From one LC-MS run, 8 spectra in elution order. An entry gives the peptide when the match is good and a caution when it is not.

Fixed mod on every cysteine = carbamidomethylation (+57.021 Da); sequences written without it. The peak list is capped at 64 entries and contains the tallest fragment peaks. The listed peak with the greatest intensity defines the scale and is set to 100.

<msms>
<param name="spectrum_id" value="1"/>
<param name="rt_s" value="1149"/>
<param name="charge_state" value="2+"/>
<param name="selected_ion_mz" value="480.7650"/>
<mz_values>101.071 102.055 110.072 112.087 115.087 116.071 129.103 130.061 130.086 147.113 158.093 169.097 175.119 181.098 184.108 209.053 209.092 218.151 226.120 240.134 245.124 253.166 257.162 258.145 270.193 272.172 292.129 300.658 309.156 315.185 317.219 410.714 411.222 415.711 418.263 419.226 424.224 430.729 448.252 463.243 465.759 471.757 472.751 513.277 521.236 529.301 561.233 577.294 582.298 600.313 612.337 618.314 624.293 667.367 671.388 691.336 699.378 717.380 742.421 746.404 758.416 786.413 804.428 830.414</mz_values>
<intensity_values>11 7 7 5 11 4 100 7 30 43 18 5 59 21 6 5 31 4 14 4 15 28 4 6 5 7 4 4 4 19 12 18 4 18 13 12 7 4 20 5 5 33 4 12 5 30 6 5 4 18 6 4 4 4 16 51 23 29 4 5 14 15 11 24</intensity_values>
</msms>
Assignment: IRNESVSR
Match probability: 0.99
Error: +0.6 ppm; Source protein: Xylulose kinase (XYLB, O75191); Protein positions: 346-353; Residues whose order the peaks leave open: none
Interpreted peaks: 175.119 is y1; 448.252 is y4; 577.294 is y5; 691.336 is y6; 424.224 is y7 2+; 270.193 is b2; 513.277 is b4; 600.313 is b5; 300.658 is b5 2+; 699.378 is b6; 786.413 is b7; 158.093 is y1-NH3; 245.124 is y2-NH3; 830.414 is y7-NH3; 415.711 is y7-NH3 2+; 253.166 is b2-NH3; 582.298 is b5-H2O; 671.388 is a6; 758.416 is a7; 471.757 is p-H2O 2+; 102.055 is imm E; 112.087 is imm R-NH3

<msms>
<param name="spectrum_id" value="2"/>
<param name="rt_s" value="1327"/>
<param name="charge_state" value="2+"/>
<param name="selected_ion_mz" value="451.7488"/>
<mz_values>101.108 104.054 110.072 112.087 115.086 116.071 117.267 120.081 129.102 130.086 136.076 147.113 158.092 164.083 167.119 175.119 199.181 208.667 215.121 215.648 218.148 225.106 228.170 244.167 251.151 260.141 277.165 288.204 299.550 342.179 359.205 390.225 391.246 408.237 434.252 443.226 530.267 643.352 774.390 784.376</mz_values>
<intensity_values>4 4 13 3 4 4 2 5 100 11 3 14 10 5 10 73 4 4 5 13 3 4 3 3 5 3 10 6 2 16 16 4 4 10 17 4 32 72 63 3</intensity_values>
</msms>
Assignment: KMLGNPSR
Match probability: 0.99
Error: +3.0 ppm; Source protein: Peptidyl-prolyl cis-trans isomerase FKBP8 (FKBP8, Q14318); Protein positions: 366-373; Residues whose order the peaks leave open: G4-N5, P6-S7
Interpreted peaks: 175.119 is y1; 359.205 is y3; 530.267 is y5; 643.352 is y6; 774.390 is y7; 260.141 is b2; 158.092 is y1-NH3; 342.179 is y3-NH3; 101.108 is a1; 104.054 is imm M; 112.087 is imm R-NH3

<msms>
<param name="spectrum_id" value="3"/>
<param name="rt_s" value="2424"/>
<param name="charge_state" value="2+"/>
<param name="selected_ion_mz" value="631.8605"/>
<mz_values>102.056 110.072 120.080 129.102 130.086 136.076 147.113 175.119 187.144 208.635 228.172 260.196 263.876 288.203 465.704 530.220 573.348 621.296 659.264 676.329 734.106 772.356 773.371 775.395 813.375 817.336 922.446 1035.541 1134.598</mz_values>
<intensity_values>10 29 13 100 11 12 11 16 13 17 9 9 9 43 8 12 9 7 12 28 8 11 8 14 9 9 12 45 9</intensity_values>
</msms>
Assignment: KVLFVGESDIR
Match probability: 0.99
Error: +2.7 ppm; Source protein: HCLS1-binding protein 3 (HS1BP3, Q53T59); Protein positions: 96-106; Residues whose order the peaks leave open: G6-D9
Interpreted peaks: 175.119 is y1; 288.203 is y2; 676.329 is y6; 775.395 is y7; 922.446 is y8; 1035.541 is y9; 1134.598 is y10; 228.172 is b2; 102.056 is imm E; 120.080 is imm F

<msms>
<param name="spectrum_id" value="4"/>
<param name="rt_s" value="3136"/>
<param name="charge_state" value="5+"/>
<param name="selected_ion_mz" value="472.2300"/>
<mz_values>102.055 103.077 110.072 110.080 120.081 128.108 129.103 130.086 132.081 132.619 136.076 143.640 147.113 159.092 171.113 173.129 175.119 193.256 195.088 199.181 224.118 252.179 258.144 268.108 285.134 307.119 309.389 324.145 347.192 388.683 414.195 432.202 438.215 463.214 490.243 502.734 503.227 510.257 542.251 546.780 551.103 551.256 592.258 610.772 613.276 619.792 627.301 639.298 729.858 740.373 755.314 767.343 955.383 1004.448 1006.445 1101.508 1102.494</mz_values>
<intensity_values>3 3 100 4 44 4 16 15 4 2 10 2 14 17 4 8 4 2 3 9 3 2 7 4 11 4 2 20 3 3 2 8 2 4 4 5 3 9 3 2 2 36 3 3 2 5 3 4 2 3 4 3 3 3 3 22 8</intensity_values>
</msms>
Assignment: LWHTSTVFFHPPMHEYAEK
Match probability: 0.90
Error: +1.6 ppm; Source protein: Alanine--glyoxylate aminotransferase 2, mitochondrial (AGXT2, Q9BYV1); Protein positions: 134-152; Residues whose order the peaks leave open: L1-F9, P12-M13, A17-E18
Interpreted peaks: 147.113 is y1; 347.192 is y3; 510.257 is y4; 639.298 is y5; 388.683 is y6 2+; 1004.448 is y8; 502.734 is y8 2+; 1101.508 is y9; 551.256 is y9 2+; 619.792 is y10 2+; 129.103 is y1-H2O; 130.086 is y1-NH3; 258.144 is y2-H2O; 542.251 is y9-H2O 2+; 610.772 is y10-H2O 2+; 285.134 is int(FH); 324.145 is int(WH); 432.202 is int(FFH); 463.214 is int(HPPM); 592.258 is int(PPMHE); 755.314 is int(PPMHEY); 102.055 is imm E; 110.072 is imm H; 120.081 is imm F; 136.076 is imm Y; 159.092 is imm W

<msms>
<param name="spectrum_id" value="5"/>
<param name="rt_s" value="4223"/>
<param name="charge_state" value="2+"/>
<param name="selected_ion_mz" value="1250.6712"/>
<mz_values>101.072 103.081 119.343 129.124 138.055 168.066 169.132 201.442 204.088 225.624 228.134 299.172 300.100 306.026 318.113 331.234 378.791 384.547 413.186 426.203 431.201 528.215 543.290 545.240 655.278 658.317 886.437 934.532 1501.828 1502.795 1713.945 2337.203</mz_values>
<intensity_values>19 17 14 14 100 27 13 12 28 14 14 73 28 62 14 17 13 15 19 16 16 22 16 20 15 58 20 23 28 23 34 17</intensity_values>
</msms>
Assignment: LGQMLVEDIAKEGSQLTLQDLAK
Match probability: 0.60
Lower-ranked matches: something else 0.40
Interpreted peaks: 331.234 is y3; 1501.828 is y14; 299.172 is b3; 543.290 is b5; 886.437 is b8; 413.186 is b4-NH3; 2337.203 is b22-NH3; 101.072 is imm Q

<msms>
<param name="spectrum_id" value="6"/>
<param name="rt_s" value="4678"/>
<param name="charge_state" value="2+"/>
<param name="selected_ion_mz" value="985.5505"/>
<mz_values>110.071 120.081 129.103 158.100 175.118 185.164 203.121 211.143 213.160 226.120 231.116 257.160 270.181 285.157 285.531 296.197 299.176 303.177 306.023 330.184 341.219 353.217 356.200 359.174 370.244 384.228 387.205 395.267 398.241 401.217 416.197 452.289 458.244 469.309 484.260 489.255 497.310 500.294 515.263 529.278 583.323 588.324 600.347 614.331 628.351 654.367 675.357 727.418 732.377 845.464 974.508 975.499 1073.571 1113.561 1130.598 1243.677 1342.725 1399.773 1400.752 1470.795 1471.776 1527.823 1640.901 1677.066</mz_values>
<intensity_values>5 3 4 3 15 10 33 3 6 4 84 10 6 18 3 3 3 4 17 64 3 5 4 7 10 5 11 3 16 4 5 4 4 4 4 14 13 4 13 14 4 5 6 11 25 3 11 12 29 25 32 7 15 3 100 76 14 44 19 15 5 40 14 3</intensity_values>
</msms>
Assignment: MVVIGAGVIGVELGSVWQR
Match probability: 0.99
Error: +2.3 ppm; Source protein: Dihydrolipoyl dehydrogenase, mitochondrial (DLD, P09622); Protein positions: 216-234; Residues whose order the peaks leave open: M1-V2
Interpreted peaks: 175.118 is y1; 303.177 is y2; 489.255 is y3; 588.324 is y4; 675.357 is y5; 732.377 is y6; 845.464 is y7; 974.508 is y8; 1073.571 is y9; 1130.598 is y10; 1243.677 is y11; 1399.773 is y13; 1470.795 is y14; 1527.823 is y15; 1640.901 is y16; 231.116 is b2; 330.184 is b3; 500.294 is b5; 628.351 is b7; 727.418 is b8; 1113.561 is y10-NH3; 203.121 is a2; 185.164 is int(VI-CO); 213.160 is int(VI); 270.181 is int(VIG); 285.157 is int(GAGV); 341.219 is int(VIGA)

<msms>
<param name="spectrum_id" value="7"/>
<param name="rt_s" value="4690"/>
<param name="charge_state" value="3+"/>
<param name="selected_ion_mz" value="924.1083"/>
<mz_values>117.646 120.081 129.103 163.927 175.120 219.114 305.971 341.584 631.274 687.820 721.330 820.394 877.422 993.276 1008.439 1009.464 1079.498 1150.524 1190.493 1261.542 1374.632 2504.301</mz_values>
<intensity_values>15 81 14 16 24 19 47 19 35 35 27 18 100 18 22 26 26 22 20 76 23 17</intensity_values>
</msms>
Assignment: AVLDYHDDNFAIVFAAMGVNMETAR
Match probability: 0.90
Error: +5.0 ppm; Source protein: V-type proton ATPase subunit B, kidney isoform (ATP6V1B1, P15313); Protein positions: 212-236; Residues whose order the peaks leave open: A1-F10, V13-F14, A16-M17, N20-A24
Interpreted peaks: 175.120 is y1; 721.330 is y6; 820.394 is y7; 877.422 is y8; 1079.498 is y10; 1150.524 is y11; 1190.493 is b10; 1261.542 is b11; 631.274 is b11 2+; 1374.632 is b12; 687.820 is b12 2+; 219.114 is int(FA); 120.081 is imm F

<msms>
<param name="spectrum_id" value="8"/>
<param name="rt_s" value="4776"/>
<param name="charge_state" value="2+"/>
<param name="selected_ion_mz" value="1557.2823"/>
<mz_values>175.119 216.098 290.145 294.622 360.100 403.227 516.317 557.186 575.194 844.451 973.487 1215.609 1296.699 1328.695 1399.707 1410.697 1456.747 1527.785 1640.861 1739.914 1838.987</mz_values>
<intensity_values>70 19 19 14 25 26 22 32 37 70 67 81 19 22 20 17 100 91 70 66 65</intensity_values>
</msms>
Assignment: SQDDEIGDGTTGVVVLAGALLEEAEQLLDR
Match probability: 0.90
Error: +2.8 ppm; Source protein: T-complex protein 1 subunit epsilon (CCT5, P48643); Protein positions: 97-126; Residues whose order the peaks leave open: S1-Q2, D3-E5, I6-V13, L21-E22, A24-Q26
Interpreted peaks: 175.119 is y1; 290.145 is y2; 403.227 is y3; 516.317 is y4; 844.451 is y7; 973.487 is y8; 1215.609 is y10; 1328.695 is y11; 1399.707 is y12; 1456.747 is y13; 1527.785 is y14; 1640.861 is y15; 1739.914 is y16; 1838.987 is y17; 216.098 is b2; 575.194 is b5; 557.186 is b5-H2O; 360.100 is int(DDE)

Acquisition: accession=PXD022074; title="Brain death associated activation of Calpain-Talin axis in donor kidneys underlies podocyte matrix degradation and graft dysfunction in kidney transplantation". In terms of species, the sample is from Homo sapiens. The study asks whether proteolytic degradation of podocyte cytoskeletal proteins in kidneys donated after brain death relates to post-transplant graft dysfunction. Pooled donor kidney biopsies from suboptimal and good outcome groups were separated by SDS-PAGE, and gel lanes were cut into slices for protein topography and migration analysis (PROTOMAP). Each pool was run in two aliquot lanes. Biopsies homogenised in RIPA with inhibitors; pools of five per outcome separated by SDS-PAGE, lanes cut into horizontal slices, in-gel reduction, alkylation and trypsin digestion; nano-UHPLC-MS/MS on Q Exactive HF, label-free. Proteins were proteolysed with trypsin. Which instrument? Q Exactive HF.